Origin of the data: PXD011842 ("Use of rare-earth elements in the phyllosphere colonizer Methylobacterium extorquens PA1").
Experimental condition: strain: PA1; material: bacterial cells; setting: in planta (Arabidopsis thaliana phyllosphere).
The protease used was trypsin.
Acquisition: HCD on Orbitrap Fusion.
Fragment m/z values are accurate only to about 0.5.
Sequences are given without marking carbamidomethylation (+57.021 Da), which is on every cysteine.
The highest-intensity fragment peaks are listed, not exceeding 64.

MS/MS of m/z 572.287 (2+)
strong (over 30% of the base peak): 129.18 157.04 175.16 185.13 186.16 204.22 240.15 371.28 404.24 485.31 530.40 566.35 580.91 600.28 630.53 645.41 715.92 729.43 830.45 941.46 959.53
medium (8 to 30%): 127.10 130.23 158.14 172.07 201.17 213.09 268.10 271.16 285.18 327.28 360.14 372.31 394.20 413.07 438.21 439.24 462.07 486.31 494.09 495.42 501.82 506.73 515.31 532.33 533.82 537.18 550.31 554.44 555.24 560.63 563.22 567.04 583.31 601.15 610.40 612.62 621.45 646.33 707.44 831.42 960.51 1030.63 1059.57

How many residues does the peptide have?
Residues: 10.

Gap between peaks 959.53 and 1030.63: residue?
It works out to 71.10, which fits alanine (A) (residue mass 71.04).

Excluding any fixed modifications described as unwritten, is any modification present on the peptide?
Nope.

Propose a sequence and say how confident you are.
LAETEDNPVR
Confidence: very high, 99%

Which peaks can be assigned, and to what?
y1 = 175.16; y3 = 371.28; y4 = 485.31; y5 = 600.28; y6 = 729.43; y7 = 830.45; y8 = 959.53; y9 = 1030.63; b2 = 185.13; y5-NH3 = 583.31; a2 or y1-H2O = 157.04; precursor-H2O²⁺ = 563.22; y3 isotope = 372.31; y4 isotope = 486.31; y5 isotope = 601.15; y7 isotope = 831.42; y8 isotope = 960.51

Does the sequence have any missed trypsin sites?
No missed sites.

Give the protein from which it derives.
NUDIX domain-containing protein (BK022_14200, A0A1S1NZJ9), residues 122 to 131; number of other genes with the same peptide: 1.

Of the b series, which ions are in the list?
b2.